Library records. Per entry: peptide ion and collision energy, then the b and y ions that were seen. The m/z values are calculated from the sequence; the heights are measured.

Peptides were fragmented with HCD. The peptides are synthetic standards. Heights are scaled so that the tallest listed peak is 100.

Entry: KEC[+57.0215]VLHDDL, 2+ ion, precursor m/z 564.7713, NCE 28
132.102:3.1% y1; 247.129:4.2% y2; 258.145:3.3% b2; 362.156:4.4% y3; 384.197:11.7% b6++
418.175:2.6% b3; 436.203:0.9% y7++; 441.711:35.7% b7++; 499.215:100.0% y4; 499.224:100.0% b8++
517.244:4.0% b4; 612.299:11.2% y5; 630.328:15.5% b5; 711.367:4.6% y6; 767.387:16.6% b6
871.398:18.6% y7; 882.414:4.1% b7; 997.441:2.0% b8; 1000.440:22.1% y8

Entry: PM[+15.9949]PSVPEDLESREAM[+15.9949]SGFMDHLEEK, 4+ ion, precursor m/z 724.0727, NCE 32
147.113:12.6% y1; 245.095:100.0% b2; 276.155:11.5% y2; 405.198:5.3% y3; 518.282:9.2% y4
528.249:17.5% b5; 596.769:4.5% y10++; 655.341:32.0% y5; 770.368:14.5% y6; 777.859:7.1% b14++
789.347:38.5% y20+++; 851.377:7.1% b15++; 851.381:7.1% y22+++; 869.371:10.1% b8; 883.732:14.8% y23+++
891.893:10.9% y15++; 901.408:12.7% y7; 916.393:4.3% b24+++; 956.414:16.6% y16++; 1012.956:11.9% y17++
1048.477:10.6% y8; 1070.470:10.8% y18++; 1134.991:8.6% y19++; 1183.517:71.8% y20++; 1192.530:11.3% y10
1276.568:6.2% y22++

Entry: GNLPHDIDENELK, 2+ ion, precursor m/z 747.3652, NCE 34
147.113:55.6% y1; 172.072:96.4% b2; 260.197:42.8% y2; 285.156:21.1% b3; 382.208:2.5% b4
389.239:5.6% y3; 503.282:11.2% y4; 519.267:8.3% b5; 553.249:2.6% b10++; 556.765:77.5% y9++
605.291:100.0% y10++; 632.325:21.3% y5; 634.294:12.6% b6; 661.833:7.2% y11++; 747.378:90.0% b7
860.436:27.9% y7; 862.405:12.0% b8; 975.463:64.2% y8; 991.448:9.8% b9; 1105.491:14.5% b10
1112.522:38.1% y9; 1209.575:65.6% y10; 1234.533:18.2% b11

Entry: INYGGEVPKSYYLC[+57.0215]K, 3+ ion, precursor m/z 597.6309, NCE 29
147.113:12.1% y1; 228.134:58.0% b2; 307.143:30.5% y2; 391.198:3.8% b3; 420.228:8.8% y3
481.244:1.9% y7++; 529.771:26.7% y8++; 579.305:10.5% y9++; 583.291:8.4% y4; 634.283:0.6% b6
643.826:2.2% y10++; 672.337:19.9% y11++; 686.333:0.6% b12++; 700.848:63.0% y12++; 733.352:0.7% b7
746.354:4.3% y5; 782.379:100.0% y13++; 822.890:2.7% b14++; 830.404:1.5% b8; 833.386:12.5% y6
839.401:63.3% y14++; 961.481:3.7% y7; 1058.534:57.5% y8; 1157.602:6.1% y9; 1286.645:0.9% y10
1343.666:1.7% y11; 1371.658:1.5% b12; 1400.688:5.1% y12

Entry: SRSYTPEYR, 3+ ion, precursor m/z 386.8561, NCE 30
175.119:20.4% y1; 244.140:11.0% b2; 282.642:45.3% y4++; 298.145:8.3% b5++; 331.172:23.5% b3
338.182:67.7% y2; 467.225:47.3% y3; 494.236:60.4% b4; 564.278:100.0% y4; 595.283:18.6% b5
665.325:2.0% y5

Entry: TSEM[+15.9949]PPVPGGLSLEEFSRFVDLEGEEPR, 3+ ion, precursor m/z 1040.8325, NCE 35
175.119:17.3% y1; 189.087:9.3% b2; 272.172:100.0% y2; 318.130:25.4% b3; 401.214:11.0% y3
465.165:10.2% b4; 587.278:28.1% y5; 716.321:4.6% y6; 717.355:1.8% y12++; 758.339:2.7% b7
790.889:6.0% y13++; 829.405:59.3% y7; 855.410:7.8% y14++; 919.931:3.3% y15++; 944.432:6.8% y8
976.473:2.6% y16++; 1019.989:3.9% y17++; 1043.500:4.7% y9; 1076.531:3.3% y18++; 1105.042:5.1% y19++
1133.553:6.6% y20++; 1182.079:78.7% y21++; 1190.569:6.2% y10; 1231.614:8.5% y22++; 1280.140:22.1% y23++
1328.666:31.8% y24++; 1346.670:5.2% y11